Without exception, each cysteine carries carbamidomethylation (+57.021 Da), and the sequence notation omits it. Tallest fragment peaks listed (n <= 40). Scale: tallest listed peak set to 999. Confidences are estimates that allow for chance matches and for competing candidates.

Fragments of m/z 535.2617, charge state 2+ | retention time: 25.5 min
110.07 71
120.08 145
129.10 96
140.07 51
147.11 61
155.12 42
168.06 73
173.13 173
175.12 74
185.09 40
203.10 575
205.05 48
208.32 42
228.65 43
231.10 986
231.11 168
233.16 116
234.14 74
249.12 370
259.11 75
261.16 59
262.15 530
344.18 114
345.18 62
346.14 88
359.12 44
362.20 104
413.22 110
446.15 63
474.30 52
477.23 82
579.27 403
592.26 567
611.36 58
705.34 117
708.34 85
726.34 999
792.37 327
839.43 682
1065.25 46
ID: TEIFTTDSR 99%
Elemental formula: C45H72N12O18; Organism: Flavobacterium johnsoniae; Neutral mass: 1068.509 Da; Residues whose order the peaks leave open: T1-E2, T5-D7
Annotated peaks: 726.34 y6, 231.10 b2, 839.43 y7, 203.10 a2, 262.15 y2, 579.27 y5, 249.12 FT internal, 231.11 FT-H2O internal, 120.08 imm(F), 233.16 IF-CO internal, 344.18 b3, 175.12 y1, 261.16 IF internal
Likely also present: EFSIDDQSK (2+, m/z 534.75): 147.11 y1, 234.14 y2, 362.20 y3, 477.23 y4, 592.26 b5, 705.34 y6, 792.37 y7

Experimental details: Sample from Flavobacterium johnsoniae UW101. Cleaved with trypsin. MS instrument: Orbitrap Fusion Lumos.